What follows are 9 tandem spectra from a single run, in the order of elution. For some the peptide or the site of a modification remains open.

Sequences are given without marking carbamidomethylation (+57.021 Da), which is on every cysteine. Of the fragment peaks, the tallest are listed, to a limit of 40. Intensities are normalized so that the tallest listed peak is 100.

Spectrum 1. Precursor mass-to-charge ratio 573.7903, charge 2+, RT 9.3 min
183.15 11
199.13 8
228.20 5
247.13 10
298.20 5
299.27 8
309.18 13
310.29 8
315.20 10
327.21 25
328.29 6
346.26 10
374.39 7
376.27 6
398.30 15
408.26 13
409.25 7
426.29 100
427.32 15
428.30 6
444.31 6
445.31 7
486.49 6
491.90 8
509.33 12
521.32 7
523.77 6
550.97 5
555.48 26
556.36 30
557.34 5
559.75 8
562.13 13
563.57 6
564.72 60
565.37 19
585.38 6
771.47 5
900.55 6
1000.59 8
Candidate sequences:
* EIARDGEGATK - 75%
Fragment matches: 564.72 [precursor-H2O++] | 562.13 [y6+] | 408.26 [y8-H2O++] | 509.33 [y10++] | 1000.59 [b10+ or y10-NH3+] | 585.38 [b5+] | 376.27 [y4+] | 771.47 [b7+]

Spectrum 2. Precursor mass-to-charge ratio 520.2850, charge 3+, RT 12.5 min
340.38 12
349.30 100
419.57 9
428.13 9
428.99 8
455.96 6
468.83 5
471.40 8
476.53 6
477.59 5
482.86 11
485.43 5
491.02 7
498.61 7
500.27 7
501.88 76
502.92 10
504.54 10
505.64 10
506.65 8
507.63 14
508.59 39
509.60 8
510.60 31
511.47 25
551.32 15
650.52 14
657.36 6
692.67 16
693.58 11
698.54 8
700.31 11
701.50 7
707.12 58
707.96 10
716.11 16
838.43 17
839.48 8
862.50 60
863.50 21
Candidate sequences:
* SGTVRFVDGRHSLK - 70%
Fragment matches: 349.30 [y6++] | 862.50 [b8+] | 707.12 [b13++] | 863.50 [b8+ isotope] | 650.52 [b12++] | 657.36 [y11++]

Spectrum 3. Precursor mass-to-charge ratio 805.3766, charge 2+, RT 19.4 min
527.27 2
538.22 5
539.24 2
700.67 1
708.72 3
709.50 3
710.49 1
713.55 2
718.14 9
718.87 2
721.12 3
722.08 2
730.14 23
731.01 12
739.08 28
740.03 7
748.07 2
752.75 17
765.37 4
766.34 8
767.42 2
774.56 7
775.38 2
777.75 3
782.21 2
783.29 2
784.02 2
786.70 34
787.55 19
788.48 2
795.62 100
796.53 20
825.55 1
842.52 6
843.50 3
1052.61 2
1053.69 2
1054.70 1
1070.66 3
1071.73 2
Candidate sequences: none found

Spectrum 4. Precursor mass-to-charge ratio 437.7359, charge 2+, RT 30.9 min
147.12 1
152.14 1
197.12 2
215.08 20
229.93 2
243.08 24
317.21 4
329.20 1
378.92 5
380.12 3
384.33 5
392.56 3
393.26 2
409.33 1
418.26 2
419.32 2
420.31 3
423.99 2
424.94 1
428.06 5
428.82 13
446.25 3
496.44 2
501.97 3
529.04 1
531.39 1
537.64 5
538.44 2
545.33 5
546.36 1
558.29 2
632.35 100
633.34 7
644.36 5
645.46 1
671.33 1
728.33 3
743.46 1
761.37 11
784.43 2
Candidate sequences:
* LEWEGIK - 90%
Calculated mass: 873.4596 Da; Mass error: -2.7 ppm; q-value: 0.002
Fragment matches: 632.35 [y5+] | 243.08 [b2+] | 215.08 [a2+] | 428.82 [precursor-H2O++] | 761.37 [y6+] | 633.34 [y5+ isotope] | 317.21 [y3+] | 728.33 [b6+] | 446.25 [y4+] | 558.29 [b4+] | 147.12 [y1+]

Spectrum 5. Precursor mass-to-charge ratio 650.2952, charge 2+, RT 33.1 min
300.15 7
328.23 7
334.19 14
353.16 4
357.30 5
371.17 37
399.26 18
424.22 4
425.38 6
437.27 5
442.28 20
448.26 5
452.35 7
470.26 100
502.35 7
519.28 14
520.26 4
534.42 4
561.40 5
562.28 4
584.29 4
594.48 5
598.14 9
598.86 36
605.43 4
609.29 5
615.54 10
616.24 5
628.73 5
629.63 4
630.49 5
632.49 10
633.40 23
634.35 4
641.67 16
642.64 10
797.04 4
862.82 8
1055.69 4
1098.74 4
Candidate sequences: unidentified

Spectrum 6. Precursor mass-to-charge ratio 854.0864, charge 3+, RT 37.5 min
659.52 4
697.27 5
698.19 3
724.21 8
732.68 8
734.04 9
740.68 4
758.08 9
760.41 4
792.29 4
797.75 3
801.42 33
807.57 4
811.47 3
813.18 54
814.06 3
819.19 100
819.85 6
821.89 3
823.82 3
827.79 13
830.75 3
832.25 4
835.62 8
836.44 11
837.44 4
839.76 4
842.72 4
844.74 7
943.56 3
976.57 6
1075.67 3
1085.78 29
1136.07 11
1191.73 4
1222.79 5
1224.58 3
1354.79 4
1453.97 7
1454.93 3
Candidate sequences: no reliable match

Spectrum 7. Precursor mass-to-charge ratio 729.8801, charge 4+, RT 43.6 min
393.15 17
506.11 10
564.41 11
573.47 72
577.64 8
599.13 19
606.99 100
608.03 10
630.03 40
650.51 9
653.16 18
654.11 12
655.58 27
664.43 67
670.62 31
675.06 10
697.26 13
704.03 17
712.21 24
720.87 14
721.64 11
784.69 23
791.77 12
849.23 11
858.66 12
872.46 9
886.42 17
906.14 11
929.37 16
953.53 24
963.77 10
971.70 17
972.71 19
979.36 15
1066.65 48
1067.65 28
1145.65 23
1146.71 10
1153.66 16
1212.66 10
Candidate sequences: no confident match

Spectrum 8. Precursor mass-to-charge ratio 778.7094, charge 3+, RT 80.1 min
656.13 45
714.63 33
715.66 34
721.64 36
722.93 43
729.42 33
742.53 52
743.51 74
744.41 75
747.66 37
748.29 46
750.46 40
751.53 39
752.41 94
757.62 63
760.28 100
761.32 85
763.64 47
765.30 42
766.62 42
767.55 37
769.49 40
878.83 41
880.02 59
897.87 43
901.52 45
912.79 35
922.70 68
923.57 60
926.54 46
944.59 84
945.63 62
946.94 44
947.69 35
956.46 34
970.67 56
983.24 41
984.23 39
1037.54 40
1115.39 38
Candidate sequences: no reliable match

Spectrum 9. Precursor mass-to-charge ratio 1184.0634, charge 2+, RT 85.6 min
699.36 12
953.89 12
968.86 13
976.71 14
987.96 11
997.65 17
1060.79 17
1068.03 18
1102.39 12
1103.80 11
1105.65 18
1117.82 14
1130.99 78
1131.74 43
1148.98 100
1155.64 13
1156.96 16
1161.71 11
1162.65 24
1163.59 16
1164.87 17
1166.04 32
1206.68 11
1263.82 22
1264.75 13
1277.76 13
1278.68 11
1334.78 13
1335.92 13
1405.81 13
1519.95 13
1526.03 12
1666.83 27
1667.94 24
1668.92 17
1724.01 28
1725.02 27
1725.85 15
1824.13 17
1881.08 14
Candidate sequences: not identified

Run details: Taxon: Bacillus subtilis subsp. subtilis str. 168. Recorded for this sample: strain: 168 trp+; material: cells (intracellular proteins); extract: Lys-C digest; method: LTQ Orbitrap Elite, CID. Frag. method: CID. MS2 resolution: low (0.5 m/z tolerance).